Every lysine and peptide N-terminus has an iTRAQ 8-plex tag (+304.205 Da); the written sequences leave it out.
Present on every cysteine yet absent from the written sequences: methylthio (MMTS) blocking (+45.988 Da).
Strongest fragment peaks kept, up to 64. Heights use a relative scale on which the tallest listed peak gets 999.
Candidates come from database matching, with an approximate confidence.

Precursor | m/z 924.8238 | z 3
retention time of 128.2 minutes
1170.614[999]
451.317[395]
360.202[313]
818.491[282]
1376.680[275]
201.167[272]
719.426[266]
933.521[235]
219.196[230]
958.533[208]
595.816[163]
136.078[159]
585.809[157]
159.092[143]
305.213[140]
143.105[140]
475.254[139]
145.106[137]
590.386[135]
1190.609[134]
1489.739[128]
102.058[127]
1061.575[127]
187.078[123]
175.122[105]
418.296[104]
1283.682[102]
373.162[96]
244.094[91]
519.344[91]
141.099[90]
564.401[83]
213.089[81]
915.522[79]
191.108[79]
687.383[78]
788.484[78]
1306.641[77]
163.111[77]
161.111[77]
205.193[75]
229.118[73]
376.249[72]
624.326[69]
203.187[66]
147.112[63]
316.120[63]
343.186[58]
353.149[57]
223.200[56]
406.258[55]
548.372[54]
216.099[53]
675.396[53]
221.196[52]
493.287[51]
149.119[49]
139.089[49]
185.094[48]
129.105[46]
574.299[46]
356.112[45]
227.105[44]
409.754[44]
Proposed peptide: TLAEVDQEGELLPDGTLLVDGQR (confidence 99%)
Formula: C112[13C]7H198N31[15N]O43 | Precursor mass error: -0.0 ppm | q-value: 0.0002 | Order not fixed by the main ion series: G9-E10, P13-D14, G15-L17, V19-D20, G21-Q22
Interpreted peaks: y1 at 175.122 | internal-PD-CO at 185.094 | internal-PD at 213.089 | internal-DQ-CO at 216.099 | internal-EV at 229.118 | internal-DQ at 244.094 | cleaved tag at 305.213 | y3 at 360.202 | b1 at 406.258 | b2 at 519.344 | y5 at 574.299 | y11^2+ at 585.809 | b3 at 590.386 | y6 at 687.383 | b4 at 719.426 | b5 at 818.491 | b6-H2O at 915.522 | b6 at 933.521 | y9 at 958.533 | b7 at 1061.575 | y11 at 1170.614 | b8 at 1190.609 | y12 at 1283.682 | b10 at 1376.680

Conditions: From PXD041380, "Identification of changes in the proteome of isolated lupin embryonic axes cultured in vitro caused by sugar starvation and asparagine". Organisms in this study: Lupinus albus and Lupinus mutabilis. The sample: material: embryonic axes; time: 96 h in vitro culture; medium: Heller medium. Proteolysis: trypsin. Instrument = Q Exactive.